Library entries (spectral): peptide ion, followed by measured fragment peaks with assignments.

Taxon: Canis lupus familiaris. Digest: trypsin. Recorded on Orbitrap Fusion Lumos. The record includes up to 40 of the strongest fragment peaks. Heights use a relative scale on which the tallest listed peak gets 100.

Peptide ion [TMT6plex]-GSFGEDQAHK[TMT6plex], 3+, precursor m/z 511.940
376.2757: 100 y1
822.3846: 73 b6
230.1700: 56 cleaved tag
257.1706: 53 y2++
578.3143: 40 b4
707.3570: 37 b5
584.3719: 30 y3
521.2917: 28 b3
950.4424: 22 b7
110.0710: 22 imm H
695.4048: 21 y4-NH3
1022.5704: 17
679.3605: 16 a5
374.2239: 12 b2
839.4092: 11
816.5429: 10
1021.4784: 10 b8
750.3963: 10
480.3191: 9
292.6905: 8 y3++
822.3015: 7
248.1808: 7
347.7140: 7
493.2956: 6 a3
993.4862: 6 a8
689.4008: 6
187.0709: 6 int(GE)
922.4446: 6 a7
175.1187: 6
101.0709: 6 imm Q
209.1032: 5 int(AH)
805.3763: 5
227.0672: 5
502.8147: 5
102.0548: 5 imm E
156.0765: 5
718.3758: 5
690.3477: 5
133.0607: 5
503.2811: 5 b3-H2O
How sure: firm

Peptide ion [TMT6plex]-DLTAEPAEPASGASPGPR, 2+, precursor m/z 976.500
1193.5914: 100 y13
759.4106: 56 b5
896.4590: 54 y10
345.1972: 48 b1
559.3298: 34 b3
630.3668: 32 b4
147.9737: 29
409.2195: 24 y4-NH3
458.2817: 20 b2
731.4173: 18 a5
147.9634: 18
1393.6703: 18 y15
1607.7953: 18 y17
1796.8674: 17
230.1698: 17 cleaved tag
1322.6353: 16 y14
430.2863: 15 a2
1494.7128: 14 y16
1056.5397: 14 b8
967.4926: 12 parent-H2O++
147.9921: 12
147.9823: 11
1450.7063: 10
849.4146: 10
426.2466: 9 y4
1028.5476: 8 a8
810.6900: 8
856.4667: 8 b6
760.5019: 8
927.4955: 8 b7
286.1762: 8 int(LTA)
525.5903: 8
255.1455: 8 y2-NH3
675.6570: 8
531.3369: 8 a3
240.9796: 7
192.7618: 7
147.9551: 7
267.1313: 7
203.7932: 7
How sure: firm

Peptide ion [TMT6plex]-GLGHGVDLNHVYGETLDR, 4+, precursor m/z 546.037
853.4051: 100 y7
865.4728: 99 b7
110.0711: 88 imm H
1092.6000: 80 b9
457.2971: 59 b3
651.3779: 44 b5
690.3418: 43 y6
594.3555: 40 b4
566.3608: 30 a4
175.1183: 28 y1
1229.6581: 23 b10
978.5575: 21 b8
952.4727: 20 y8
1201.6649: 18 a10
504.2780: 18 y4
1184.6417: 17
750.4453: 15 b6
1064.6047: 15 a9
530.3502: 14
1047.5796: 12
722.4515: 11 a6
950.5628: 10 a8
400.2766: 10 b2
136.0755: 9 imm Y
147.9703: 9
376.2760: 9
606.8205: 7 b10-NH3++
1074.5876: 7 b9-H2O
769.4289: 7
230.1702: 7 cleaved tag
636.3078: 6
723.3978: 6
404.8839: 6
272.1245: 5 int(GVD)
893.5049: 5
429.3013: 5 a3
386.2034: 5 y3-NH3
147.9806: 5
372.2811: 5 a2
633.3198: 5 y5
How sure: firm

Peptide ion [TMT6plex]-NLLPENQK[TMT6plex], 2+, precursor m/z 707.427
844.4730: 100 y5
457.2972: 58 b2
570.3815: 50 b3
230.1698: 48 cleaved tag
344.2127: 45 b1
429.3021: 26 a2
957.5574: 20 y6
1258.7323: 16
376.2758: 16 y1
618.3778: 16 y3
698.9158: 13 parent-NH3++
542.3870: 11 a3
316.2176: 9 a1
1070.6438: 8 y7
1255.7166: 7
175.1187: 5
747.4225: 5 y4
173.1496: 5
827.4512: 5 y5-NH3
689.3571: 5
870.4310: 4
796.4784: 4 b5
1184.6920: 4
982.5291: 4
248.1802: 4
504.3372: 3 y2
227.1023: 3 int(PE)
522.9946: 3
598.8289: 3
456.3141: 3
687.3455: 3
783.4104: 3
1241.7109: 3
1038.5740: 3 b7
239.7599: 3
799.4600: 3
1114.6361: 3
1174.2191: 3
487.3073: 3 y2-NH3
212.0761: 3
How sure: firm

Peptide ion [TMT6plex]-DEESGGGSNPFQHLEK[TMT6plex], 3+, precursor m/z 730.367
1062.4543: 100 b9
618.4030: 71 y3
505.3190: 67 y2
755.4623: 66 y4
376.2762: 32 y1
948.4133: 29 b8
861.3801: 28 b7
230.1705: 28 cleaved tag
110.0709: 22 imm H
603.2831: 19 b3
930.4017: 18 b8-H2O
217.1337: 16 int(PF-CO)
865.5100: 16 y5-H2O
866.4958: 15 y5-NH3
804.3592: 15 b6
1127.6433: 15 y7
345.1977: 14 b1
1034.4626: 14 a9
1044.4441: 13 b9-H2O
747.3373: 13 b5
883.5209: 13 y5
690.3155: 11 b4
373.1879: 11 int(PFQ)
1434.6306: 10 b12
474.2402: 10 b2
1030.5898: 10 y6
920.4197: 10 a8
1306.5791: 10 b11
245.1288: 9 int(PF)
249.0984: 9
1289.5538: 8 b11-NH3
522.7261: 8
365.1667: 8
487.3091: 7 y2-H2O
402.6839: 7
251.1501: 7 int(HL)
575.2870: 7 a3
1278.5792: 7 a11
223.1557: 7 int(HL-CO)
1017.4380: 6
How sure: firm

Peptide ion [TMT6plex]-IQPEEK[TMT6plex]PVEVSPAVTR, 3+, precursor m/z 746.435
230.1699: 100 cleaved tag
1054.5923: 65 y10
1766.9901: 58 y14
471.3136: 54 b2
2082.1785: 52
343.2541: 44 b1
1183.7113: 39 b6
1508.8724: 32 b9
1878.0240: 27 y15-NH3
706.4285: 26 y11++
315.2589: 24 a1
729.4269: 23 y7
175.1185: 20 y1
2080.1716: 18
1895.0465: 18 y15
858.4679: 16 y8
1694.9810: 15 b11
1863.0638: 15 b13
578.3622: 15
728.3750: 14
2219.2783: 13
690.4188: 13 b8++
2065.1521: 13
1004.5692: 11
838.9896: 11 b11-H2O++
804.4730: 11 b10++
1540.8909: 11 y12
376.2761: 11
630.3586: 11 y6
714.4428: 9
676.4249: 9
939.0199: 9 y15-H2O++
713.4022: 9 int(PEEK[TMT6plex])
443.3177: 9 a2
640.8862: 9 b7++
697.4091: 9 b4
259.1401: 8 y2-NH3
826.4549: 7 b5
2173.1328: 7
543.3253: 7 y5
How sure: firm